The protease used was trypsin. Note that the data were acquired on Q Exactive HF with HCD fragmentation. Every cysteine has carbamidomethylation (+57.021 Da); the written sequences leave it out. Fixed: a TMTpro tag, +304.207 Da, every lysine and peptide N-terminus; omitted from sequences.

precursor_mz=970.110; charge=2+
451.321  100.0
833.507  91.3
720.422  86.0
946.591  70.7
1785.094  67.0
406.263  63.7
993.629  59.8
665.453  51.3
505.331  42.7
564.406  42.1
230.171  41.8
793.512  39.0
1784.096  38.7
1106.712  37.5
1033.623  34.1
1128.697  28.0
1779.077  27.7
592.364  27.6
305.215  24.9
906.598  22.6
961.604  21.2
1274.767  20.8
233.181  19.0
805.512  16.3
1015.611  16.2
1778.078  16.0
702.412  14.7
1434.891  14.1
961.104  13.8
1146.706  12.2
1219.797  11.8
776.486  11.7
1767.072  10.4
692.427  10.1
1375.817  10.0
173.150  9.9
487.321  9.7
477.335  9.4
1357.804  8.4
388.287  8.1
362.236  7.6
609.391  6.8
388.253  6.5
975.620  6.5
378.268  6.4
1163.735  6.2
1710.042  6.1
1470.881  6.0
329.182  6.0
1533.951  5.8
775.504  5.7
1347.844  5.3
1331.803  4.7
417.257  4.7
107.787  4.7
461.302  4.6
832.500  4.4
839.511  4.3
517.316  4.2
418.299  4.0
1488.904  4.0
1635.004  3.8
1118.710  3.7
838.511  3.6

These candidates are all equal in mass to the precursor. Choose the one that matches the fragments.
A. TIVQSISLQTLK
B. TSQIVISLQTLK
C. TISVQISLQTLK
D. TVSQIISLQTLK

Option: D; peptide: TVSQIISLQTLK.

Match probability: 99%
Fragment annotation:
intact tag: 305.215
SQI internal: 329.182
a1: 378.268
b1: 406.263
y1: 451.321
a2: 477.335
b2-H2O: 487.321
b2: 505.331
y2: 564.406
b3: 592.364
y3: 665.453
a4: 692.427
b4-H2O: 702.412
b4: 720.422
y4-H2O: 775.504
y4-NH3: 776.486
y4: 793.512
a5: 805.512
b5: 833.507
y5: 906.598
b6: 946.591
precursor-H2O(2+): 961.104
precursor-NH3(2+): 961.604
y6-H2O: 975.620
y6: 993.629
b7-H2O: 1015.611
b7: 1033.623
y7: 1106.712
a8: 1118.710
b8-H2O: 1128.697
b8: 1146.706
y8: 1219.797
b9: 1274.767
y9: 1347.844
b10-H2O: 1357.804
b10: 1375.817
y10: 1434.891
b11-H2O: 1470.881
b11: 1488.904
y11: 1533.951